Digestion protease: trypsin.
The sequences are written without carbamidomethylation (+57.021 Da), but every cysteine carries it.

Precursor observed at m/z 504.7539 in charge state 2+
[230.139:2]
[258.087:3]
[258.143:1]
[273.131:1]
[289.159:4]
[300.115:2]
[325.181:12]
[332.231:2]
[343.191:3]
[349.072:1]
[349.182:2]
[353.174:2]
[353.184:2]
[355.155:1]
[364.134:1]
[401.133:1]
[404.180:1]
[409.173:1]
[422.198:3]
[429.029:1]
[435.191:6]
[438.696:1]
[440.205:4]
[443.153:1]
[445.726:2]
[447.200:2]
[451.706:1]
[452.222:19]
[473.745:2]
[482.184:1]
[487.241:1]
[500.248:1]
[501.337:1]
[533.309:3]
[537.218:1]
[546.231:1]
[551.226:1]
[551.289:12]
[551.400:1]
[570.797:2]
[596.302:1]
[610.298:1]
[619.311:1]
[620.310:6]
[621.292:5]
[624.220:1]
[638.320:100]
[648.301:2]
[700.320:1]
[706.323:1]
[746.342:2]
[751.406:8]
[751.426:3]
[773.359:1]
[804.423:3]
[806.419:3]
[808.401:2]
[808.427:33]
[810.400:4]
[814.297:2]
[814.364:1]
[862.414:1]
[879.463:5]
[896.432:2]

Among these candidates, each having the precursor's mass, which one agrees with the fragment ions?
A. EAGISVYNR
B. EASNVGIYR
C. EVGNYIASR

Choose A, EAGISVYNR. A count of matched b and y ions gives 7 for A, 2 for B and 1 for C.

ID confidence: very high
Fragment ions: {"internal GIS": 258.143, "y2": 289.159, "b4-H2O": 353.184, "y3-NH3": 435.191, "y3": 452.222, "y4": 551.289, "y5-H2O": 620.310, "y5-NH3": 621.292, "y5": 638.320, "y6": 751.406, "y7": 808.427, "y8": 879.463}